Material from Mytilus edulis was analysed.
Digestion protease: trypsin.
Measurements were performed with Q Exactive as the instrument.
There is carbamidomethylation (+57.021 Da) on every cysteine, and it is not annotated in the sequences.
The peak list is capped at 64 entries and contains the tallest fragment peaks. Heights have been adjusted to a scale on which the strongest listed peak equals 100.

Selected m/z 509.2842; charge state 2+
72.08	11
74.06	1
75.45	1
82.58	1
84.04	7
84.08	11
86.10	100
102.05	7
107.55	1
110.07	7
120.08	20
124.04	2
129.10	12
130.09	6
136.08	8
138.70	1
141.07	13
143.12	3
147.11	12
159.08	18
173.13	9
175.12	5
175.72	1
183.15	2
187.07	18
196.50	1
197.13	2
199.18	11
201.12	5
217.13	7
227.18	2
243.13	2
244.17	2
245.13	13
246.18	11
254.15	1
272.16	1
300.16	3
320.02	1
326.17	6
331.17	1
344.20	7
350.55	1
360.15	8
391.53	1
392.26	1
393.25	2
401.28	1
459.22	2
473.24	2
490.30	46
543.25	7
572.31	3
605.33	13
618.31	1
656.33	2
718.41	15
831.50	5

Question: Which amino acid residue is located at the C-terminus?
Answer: The residue is lysine (K).

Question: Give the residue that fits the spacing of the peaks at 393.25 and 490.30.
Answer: The spacing comes out at 97.05. That corresponds to proline (P), residue mass 97.05.

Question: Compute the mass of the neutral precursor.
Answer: Result 1016.554 Da; calc: (m/z − 1.00728) × 2.

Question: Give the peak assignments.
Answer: 147.11 is y1 +K; 246.18 is y2 +V; 393.25 is y3 +F; 490.30 is y4 +P; 605.33 is y5 +D; 718.41 is y6 +I; 831.50 is y7 +I; 187.07 is b2 +GE; 300.16 is b3 +I; 129.10 is y1-18; 130.09 is y1-17; 159.08 is a2; 272.16 is a3; 199.18 is II-28 internal; 217.13 is PF-28 internal; 227.18 is II internal; 243.13 is EI internal; 245.13 is PF internal; 326.17 is IDP internal; 344.20 is PFV internal; 360.15 is DPF internal; 459.22 is DPFV internal; 473.24 is IDPF internal; 72.08 is imm V; 84.04 is imm E-18; 84.08 is imm K-17; 86.10 is imm L/I; 102.05 is imm E; 120.08 is imm F

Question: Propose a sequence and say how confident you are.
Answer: GEIIDPFVK (confidence 99%)

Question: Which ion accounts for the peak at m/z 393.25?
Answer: The ion observed at m/z 393.25 is y3. It represents the last 3 residues (FVK), charge 1+.